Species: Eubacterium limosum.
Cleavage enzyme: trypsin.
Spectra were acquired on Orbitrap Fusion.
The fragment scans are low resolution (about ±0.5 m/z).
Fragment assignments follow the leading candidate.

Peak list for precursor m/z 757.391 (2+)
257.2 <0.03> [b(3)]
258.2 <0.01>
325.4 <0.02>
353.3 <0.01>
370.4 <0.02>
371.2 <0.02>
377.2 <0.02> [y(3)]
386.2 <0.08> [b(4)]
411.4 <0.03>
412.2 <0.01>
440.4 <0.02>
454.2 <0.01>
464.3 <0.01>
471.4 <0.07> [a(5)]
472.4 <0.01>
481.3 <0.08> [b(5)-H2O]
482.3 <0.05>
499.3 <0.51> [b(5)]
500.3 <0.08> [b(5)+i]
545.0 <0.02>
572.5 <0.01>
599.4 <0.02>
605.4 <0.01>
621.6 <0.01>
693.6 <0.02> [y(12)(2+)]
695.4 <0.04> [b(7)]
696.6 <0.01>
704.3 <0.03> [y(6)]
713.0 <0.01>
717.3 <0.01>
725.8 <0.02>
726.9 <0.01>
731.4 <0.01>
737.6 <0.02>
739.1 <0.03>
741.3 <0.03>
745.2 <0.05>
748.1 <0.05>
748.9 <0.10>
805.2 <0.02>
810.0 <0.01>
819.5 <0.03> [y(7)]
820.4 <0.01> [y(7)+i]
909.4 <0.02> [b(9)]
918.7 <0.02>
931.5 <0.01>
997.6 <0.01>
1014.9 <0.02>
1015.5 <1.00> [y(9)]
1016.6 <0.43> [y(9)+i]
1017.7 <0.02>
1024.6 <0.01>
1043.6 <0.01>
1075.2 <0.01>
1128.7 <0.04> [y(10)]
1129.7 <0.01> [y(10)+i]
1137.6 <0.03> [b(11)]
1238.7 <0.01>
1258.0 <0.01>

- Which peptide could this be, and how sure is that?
  - GAQEIPVDVDITEK (0.99)